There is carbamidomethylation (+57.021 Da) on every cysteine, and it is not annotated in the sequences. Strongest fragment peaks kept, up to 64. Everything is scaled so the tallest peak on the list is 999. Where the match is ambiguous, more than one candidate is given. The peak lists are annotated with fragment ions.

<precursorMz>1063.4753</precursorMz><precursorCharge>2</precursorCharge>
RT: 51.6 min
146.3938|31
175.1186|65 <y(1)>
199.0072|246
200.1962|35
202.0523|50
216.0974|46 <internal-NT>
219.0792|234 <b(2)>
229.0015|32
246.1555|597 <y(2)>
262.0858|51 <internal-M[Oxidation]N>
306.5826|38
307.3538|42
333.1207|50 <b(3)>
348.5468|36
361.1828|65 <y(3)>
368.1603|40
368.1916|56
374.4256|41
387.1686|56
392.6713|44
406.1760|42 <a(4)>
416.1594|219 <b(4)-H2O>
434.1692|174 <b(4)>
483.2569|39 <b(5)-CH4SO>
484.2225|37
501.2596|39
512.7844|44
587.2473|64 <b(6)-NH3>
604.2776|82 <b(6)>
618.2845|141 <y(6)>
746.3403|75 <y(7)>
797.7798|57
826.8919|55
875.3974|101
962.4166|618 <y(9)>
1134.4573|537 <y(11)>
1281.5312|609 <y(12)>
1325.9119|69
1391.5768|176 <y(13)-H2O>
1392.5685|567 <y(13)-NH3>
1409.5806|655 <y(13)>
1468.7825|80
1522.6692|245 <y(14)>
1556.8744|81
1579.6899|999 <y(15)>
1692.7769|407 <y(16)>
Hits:
- AM[Oxidation]NTLGIQFGDSEQGAEDAR, 0.99
PTMs: oxidation on M2; Formula: C86H136N26O35S; Error: -1.0 ppm; Matched intensity: 84%; Backbone bonds with an ion: 14 of 19; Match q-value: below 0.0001; Precursor neutral mass: 2124.936 Da

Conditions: The biological source of the sample is Schistosoma mansoni. Sample details: material: esophageal fragment of adult worm; time: adult, 45 days after mouse infection. Digestion of the proteins employed trypsin. Data acquired on Q Exactive HF.